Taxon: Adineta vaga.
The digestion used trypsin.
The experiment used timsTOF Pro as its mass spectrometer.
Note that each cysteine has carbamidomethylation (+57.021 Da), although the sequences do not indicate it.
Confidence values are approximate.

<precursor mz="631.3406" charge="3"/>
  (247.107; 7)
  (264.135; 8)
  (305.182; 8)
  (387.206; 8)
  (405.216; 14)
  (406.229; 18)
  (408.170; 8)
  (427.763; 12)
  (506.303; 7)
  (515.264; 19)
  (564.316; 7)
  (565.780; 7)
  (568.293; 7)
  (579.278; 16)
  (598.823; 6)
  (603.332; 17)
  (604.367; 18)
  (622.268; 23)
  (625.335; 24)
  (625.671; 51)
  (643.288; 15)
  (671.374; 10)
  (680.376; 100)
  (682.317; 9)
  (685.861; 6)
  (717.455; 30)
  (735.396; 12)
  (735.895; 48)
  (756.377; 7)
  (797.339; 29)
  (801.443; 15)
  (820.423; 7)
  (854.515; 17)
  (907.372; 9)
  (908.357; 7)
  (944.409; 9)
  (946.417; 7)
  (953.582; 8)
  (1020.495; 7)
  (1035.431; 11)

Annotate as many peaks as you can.
305.182 is y(3), 406.229 is y(4), 604.367 is y(6), 717.455 is y(7), 854.515 is y(8), 427.763 is y(8)^2+, 953.582 is y(9), 603.332 is y(11)^2+, 680.376 is y(13)^2+, 405.216 is b(3), 671.374 is y(13)-H2O^2+, 735.396 is y(14)-H2O^2+, 735.895 is y(14)-NH3^2+, 387.206 is b(3)-H2O, 515.264 is b(4)-H2O, 1020.495 is b(9)-H2O, 579.278 is b(10)-H2O^2+, 264.135 is a(2), 625.335 is parent-H2O^3+, 625.671 is parent-NH3^3+

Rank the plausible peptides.
QYIQPGHDVHIVVTSAK 0.99

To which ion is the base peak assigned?
m/z 680.376 is y(13)^2+: the last 13 residues (PGHDVHIVVTSAK), charge 2+.

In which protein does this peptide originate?
Uncharacterized protein (XAT740_LOCUS8092, A0A813ZP92, Adineta ricciae), residues 393 to 409.